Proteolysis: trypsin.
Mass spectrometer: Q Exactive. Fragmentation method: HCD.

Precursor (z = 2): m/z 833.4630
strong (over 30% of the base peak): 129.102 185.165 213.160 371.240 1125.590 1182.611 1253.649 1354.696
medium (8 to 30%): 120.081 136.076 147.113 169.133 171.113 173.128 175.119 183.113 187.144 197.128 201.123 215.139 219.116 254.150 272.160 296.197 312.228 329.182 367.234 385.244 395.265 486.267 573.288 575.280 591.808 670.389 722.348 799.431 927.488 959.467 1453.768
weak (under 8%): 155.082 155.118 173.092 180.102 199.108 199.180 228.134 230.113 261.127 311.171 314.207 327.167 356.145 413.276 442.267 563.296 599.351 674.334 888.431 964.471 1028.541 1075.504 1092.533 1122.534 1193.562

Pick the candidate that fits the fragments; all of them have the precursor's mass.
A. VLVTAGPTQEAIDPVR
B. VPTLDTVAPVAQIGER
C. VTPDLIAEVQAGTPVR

A: VLVTAGPTQEAIDPVR. Matching the b and y ions to the spectrum gives 18 for A, 2 for B and 3 for C.

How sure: 99%
Interpreted peaks:
  175.119 y1 +R
  371.240 y3 +PV
  486.267 y4 +D
  599.351 y5 +I
  670.389 y6 +A
  799.431 y7 +E
  927.488 y8 +Q
  1028.541 y9 +T
  1125.590 y10 +P
  563.296 y10++
  1182.611 y11 +G
  591.808 y11++
  1253.649 y12 +A
  1354.696 y13 +T
  1453.768 y14 +V
  213.160 b2 +VL
  312.228 b3 +V
  413.276 b4 +T
  395.265 b4-H2O
  185.165 a2
  155.082 internal GP
  169.133 internal PV-CO
  171.113 internal PT-CO
  173.092 internal TA
  173.128 internal VT-CO
  183.113 internal VT-H2O
  197.128 internal PV
  199.108 internal PT
  201.123 internal VT
  230.113 internal TQ
  254.150 internal VTA-H2O
  272.160 internal VTA
  296.197 internal LVT-H2O
  314.207 internal LVT
  327.167 internal PTQ
  329.182 internal VTAG
  385.244 internal LVTA